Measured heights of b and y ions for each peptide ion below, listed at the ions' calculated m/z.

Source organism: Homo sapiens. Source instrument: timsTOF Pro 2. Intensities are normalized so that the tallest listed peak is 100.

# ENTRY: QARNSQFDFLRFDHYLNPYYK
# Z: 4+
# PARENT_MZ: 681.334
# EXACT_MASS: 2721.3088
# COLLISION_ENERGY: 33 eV
MZ;Height;ion
310.176;30;y2
343.172;40;b6^2
473.239;7;y3
480.745;40;y7^2
557.279;87;b5
570.292;35;y4
606.788;3;y9^2
680.322;65;y10^2
682.347;100;b11^2
684.335;36;y5
685.338;35;b6
755.881;16;b12^2
797.419;24;y6
813.395;33;b13^2
814.915;38;y12^2
881.924;36;b14^2
888.449;35;y13^2
945.962;53;y14^2
947.433;28;b8
960.483;38;y7
963.456;37;b15^2
1019.497;26;y15^2
1019.998;42;b16^2
1077.019;27;b17^2
1097.542;24;y8
1207.585;23;b10

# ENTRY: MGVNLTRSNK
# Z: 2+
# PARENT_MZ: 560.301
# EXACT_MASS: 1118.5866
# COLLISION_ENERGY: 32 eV
MZ;Height;ion
348.188;100;y3
402.181;60;b4
515.265;40;b5
605.337;62;y5
718.421;94;y6
772.413;40;b7
832.464;26;y7
931.532;32;y8
988.553;33;y9

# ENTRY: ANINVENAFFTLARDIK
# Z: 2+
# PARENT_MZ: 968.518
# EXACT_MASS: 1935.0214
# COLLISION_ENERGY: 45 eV
MZ;Height;ion
260.197;60;y2
299.171;55;b3
413.214;47;b4
512.283;90;b5
531.325;65;y4
602.362;44;y5
641.325;52;b6
755.368;62;b7
816.494;17;y7
826.405;46;b8
963.562;72;y8
973.474;38;b9
1110.631;100;y9
1120.542;69;b10
1181.668;44;y10
1295.711;21;y11
1405.711;68;b13
1424.753;36;y12
1523.822;15;y13
1561.812;21;b14
1637.865;28;y14
1676.839;55;b15

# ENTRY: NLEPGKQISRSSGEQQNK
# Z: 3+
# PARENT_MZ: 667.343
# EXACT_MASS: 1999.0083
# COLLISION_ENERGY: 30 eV
MZ;Height;ion
228.134;96;b2
357.177;63;b3
703.337;72;y6
773.900;63;y14^2
822.427;60;y15^2
870.437;97;b16^2
886.948;100;y16^2

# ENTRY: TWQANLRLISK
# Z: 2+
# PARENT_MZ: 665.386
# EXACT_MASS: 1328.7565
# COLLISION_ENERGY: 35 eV
MZ;Height;ion
234.145;36;y2
288.134;100;b2
347.229;40;y3
416.193;59;b3
460.313;22;y4
487.230;35;b4
616.414;52;y5
729.498;31;y6
843.541;46;y7
870.458;53;b7
914.578;77;y8
983.542;16;b8
1042.637;66;y9
1096.626;22;b9
1183.658;10;b10

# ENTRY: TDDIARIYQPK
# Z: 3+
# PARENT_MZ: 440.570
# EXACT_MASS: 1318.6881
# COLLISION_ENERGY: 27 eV
MZ;Height;ion
244.166;50;y2
332.109;25;b3
402.740;61;y6^2
438.259;80;y7^2
494.801;100;y8^2
535.287;68;y4
552.314;14;y9^2
609.828;53;y10^2
648.372;44;y5
785.415;57;b7
875.510;62;y7
948.479;36;b8

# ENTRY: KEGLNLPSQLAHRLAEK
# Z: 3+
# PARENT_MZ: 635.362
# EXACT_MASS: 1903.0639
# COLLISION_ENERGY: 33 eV
MZ;Height;ion
258.145;27;b2
276.155;69;y2
315.166;53;b3
347.193;56;y3
420.235;76;b8^2
428.250;70;b4
460.277;63;y4
484.264;50;b9^2
540.806;100;b10^2
542.293;65;b5
576.828;77;y10^2
616.378;57;y5
625.354;74;y11^2
644.854;62;b12^2
655.377;31;b6
681.896;91;y12^2
722.905;69;b13^2
738.918;85;y13^2
753.437;85;y6
779.447;92;b14^2
795.460;86;y14^2
814.965;65;b15^2
823.970;62;y15^2
824.474;63;y7
839.462;33;b8
879.487;56;b16^2
888.492;88;y16^2
937.558;78;y8
967.521;14;b9
1065.616;24;y9
1080.605;24;b10
1152.648;40;y10
1249.701;38;y11
1362.785;26;y12

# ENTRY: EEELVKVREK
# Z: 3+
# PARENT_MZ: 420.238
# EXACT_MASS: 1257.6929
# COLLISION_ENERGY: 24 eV
MZ;Height;ion
259.092;57;b2
266.166;66;y4^2
276.155;47;y2
330.214;72;y5^2
379.748;91;y6^2
414.229;73;b7^2
432.257;100;y3
436.290;100;y7^2
492.280;54;b8^2
500.811;78;y8^2
531.325;73;y4
556.801;69;b9^2
565.332;49;y9^2
659.420;86;y5
758.488;49;y6
871.572;39;y7
1000.615;27;y8